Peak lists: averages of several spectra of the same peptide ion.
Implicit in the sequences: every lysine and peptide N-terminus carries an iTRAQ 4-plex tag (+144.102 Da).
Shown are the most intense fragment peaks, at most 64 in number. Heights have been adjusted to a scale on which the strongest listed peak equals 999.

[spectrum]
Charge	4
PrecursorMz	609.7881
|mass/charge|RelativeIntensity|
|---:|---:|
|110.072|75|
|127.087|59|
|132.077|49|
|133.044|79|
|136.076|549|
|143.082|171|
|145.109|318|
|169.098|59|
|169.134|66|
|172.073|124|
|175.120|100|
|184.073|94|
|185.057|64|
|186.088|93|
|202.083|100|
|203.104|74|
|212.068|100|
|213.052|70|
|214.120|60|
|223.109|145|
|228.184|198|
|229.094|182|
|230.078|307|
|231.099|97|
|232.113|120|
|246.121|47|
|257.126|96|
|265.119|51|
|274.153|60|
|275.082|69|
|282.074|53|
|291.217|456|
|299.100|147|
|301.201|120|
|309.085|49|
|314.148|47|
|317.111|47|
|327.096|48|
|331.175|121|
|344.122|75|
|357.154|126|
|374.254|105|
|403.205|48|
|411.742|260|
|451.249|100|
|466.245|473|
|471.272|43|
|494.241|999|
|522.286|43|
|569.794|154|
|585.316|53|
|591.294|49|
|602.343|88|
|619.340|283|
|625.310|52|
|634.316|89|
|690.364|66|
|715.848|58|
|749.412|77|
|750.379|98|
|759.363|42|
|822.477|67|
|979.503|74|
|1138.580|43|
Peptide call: EGYPVNDSYESNDFKNNR - 99%
PTMs: only the fixed ones
Chemical formula: C99[13C]6H154N28[15N]2O37
Monoisotopic mass: 2435.1233 Da
Share of listed intensity explained: 45%
Cleavages seen: 12 of 17
Labelled peaks: 175.120 (y1), 403.205 (y3), 822.477 (y5), 411.742 (y5^2+), 1138.580 (y8), 569.794 (y8^2+), 634.316 (y9^2+), 715.848 (y10^2+), 759.363 (y11^2+), 274.153 (b1), 331.175 (b2), 494.241 (b3), 591.294 (b4), 690.364 (b5), 625.310 (y9-H2O^2+), 466.245 (a3), 299.100 (int NDS-H2O), 317.111 (int NDS), 136.076 (immonium Y), 145.109 (cleaved tag)

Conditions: Sample source (organism): Plasmodium falciparum. Fragmentation used: HCD.